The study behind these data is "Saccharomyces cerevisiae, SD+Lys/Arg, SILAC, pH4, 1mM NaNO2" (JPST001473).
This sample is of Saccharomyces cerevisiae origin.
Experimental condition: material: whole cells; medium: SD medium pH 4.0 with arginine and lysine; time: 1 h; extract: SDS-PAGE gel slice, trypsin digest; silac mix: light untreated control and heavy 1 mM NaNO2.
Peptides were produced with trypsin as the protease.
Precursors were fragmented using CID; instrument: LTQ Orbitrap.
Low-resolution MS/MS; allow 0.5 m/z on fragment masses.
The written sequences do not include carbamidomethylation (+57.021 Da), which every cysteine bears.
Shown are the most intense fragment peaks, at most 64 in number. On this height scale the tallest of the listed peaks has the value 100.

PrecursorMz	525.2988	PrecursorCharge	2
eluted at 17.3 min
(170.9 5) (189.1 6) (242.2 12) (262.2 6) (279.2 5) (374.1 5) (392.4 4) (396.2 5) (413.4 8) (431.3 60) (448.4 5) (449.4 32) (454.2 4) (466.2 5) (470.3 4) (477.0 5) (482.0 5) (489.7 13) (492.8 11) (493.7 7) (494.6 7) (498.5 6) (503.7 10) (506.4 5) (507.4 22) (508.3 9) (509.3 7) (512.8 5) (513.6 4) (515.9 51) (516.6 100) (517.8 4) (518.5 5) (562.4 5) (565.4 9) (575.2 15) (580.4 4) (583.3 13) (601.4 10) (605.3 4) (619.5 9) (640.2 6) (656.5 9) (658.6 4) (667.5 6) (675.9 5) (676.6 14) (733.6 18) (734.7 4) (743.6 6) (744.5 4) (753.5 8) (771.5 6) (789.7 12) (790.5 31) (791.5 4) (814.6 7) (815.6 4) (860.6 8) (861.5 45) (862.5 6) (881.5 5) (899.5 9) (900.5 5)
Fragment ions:
  279.2 y2 +QK[+4.0251]
  392.4 y3 +L
  449.4 y4 +G
  562.4 y5 +I
  619.5 y6 +G
  676.6 y7 +G
  733.6 y8 +G
  790.5 y9 +G
  861.5 y10 +A
  189.1 b2 +ST
  374.1 b5 +AGG
  601.4 b8 +GGI
  771.5 b10 +GL
  899.5 b11 +Q
  262.2 y2-17
  242.2 b3-18
  470.3 b7-18
  583.3 b8-18
  753.5 b10-18
  881.5 b11-18
  516.6 precursor-18^2
  734.7 y8 isotope
  791.5 y9 isotope
  862.5 y10 isotope
  900.5 b11 isotope
First choice: STAGGGGIGLQK[+4.0251] - near certain
Modified residues: a SILAC label on K12; Chemical formula: C43H72[2H]4N14O16; Error: +1.5 ppm; Matched intensity: 50%; Cleavages seen: 10 of 11; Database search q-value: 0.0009